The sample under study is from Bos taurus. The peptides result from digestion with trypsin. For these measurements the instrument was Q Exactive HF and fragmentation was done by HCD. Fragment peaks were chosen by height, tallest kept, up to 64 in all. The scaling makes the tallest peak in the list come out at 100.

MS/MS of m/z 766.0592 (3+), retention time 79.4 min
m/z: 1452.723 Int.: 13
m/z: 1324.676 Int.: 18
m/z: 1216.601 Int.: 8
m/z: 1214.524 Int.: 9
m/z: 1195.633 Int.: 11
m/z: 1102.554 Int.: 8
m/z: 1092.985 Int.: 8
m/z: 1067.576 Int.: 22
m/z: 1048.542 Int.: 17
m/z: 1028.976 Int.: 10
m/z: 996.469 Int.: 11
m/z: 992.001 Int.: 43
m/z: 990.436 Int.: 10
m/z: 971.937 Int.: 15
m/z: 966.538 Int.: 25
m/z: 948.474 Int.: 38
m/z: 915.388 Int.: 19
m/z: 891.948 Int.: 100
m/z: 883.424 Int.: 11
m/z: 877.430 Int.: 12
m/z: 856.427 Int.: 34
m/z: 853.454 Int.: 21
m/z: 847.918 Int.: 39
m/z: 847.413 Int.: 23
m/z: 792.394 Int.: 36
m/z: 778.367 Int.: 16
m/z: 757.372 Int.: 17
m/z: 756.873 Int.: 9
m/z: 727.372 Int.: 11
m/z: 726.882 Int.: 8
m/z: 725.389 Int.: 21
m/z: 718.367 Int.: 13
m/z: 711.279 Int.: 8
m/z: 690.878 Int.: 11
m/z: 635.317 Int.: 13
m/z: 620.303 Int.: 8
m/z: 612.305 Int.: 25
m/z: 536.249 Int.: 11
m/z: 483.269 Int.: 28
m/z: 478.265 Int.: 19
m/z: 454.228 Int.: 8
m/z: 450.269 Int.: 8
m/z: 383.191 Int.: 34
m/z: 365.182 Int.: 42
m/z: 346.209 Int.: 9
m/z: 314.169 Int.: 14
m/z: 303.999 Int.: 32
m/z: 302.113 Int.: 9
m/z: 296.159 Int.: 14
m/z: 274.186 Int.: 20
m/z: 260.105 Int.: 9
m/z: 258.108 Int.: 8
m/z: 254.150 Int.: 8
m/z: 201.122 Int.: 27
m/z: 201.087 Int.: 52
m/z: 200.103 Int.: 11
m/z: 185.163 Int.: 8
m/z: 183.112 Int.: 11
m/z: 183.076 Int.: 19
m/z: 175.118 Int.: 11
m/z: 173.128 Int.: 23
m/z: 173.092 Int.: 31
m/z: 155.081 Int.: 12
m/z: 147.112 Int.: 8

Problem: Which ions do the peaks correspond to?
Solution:
  147.11 y1 +K
  346.21 y3 +QA
  483.27 y4 +H
  612.31 y5 +E
  725.39 y6 +L
  853.45 y7 +Q
  966.54 y8 +L
  1067.58 y9 +T
  1195.63 y10 +Q
  1324.68 y11 +E
  1452.72 y12 +Q
  726.88 y12²⁺
  792.39 y13²⁺ +M
  856.43 y14²⁺ +Q
  891.95 y15²⁺ +A
  948.47 y16²⁺ +L
  992.00 y17²⁺ +S
  1048.54 y18²⁺ +L
  201.09 b2 +EA
  314.17 b3 +L
  201.12 y2-NH3
  718.37 y12-NH3²⁺
  847.41 y14-H2O²⁺
  847.92 y14-NH3²⁺
  883.42 y15-NH3²⁺
  183.08 b2-H2O
  296.16 b3-H2O
  383.19 b4-H2O
  173.09 a2
  200.10 int AQ
  258.11 int QE
  260.11 int QM

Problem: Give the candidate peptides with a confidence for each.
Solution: {"EALSLAQMQEQTLQLEHQAK": 0.99}

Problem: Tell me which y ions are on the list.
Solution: y1, y3, y4, y5, y6, y7, y8, y9, y10, y11, y12, y13, y14, y15, y16, y17 and y18.

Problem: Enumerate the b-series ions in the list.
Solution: b2 and b3.

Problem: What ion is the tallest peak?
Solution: At m/z 891.948: y15²⁺, corresponding to the last 15 residues (AQMQEQTLQLEHQAK), charge 2+.

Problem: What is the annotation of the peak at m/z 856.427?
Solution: The peak at m/z 856.427 belongs to y14²⁺, i.e. the last 14 residues (QMQEQTLQLEHQAK), charge 2+.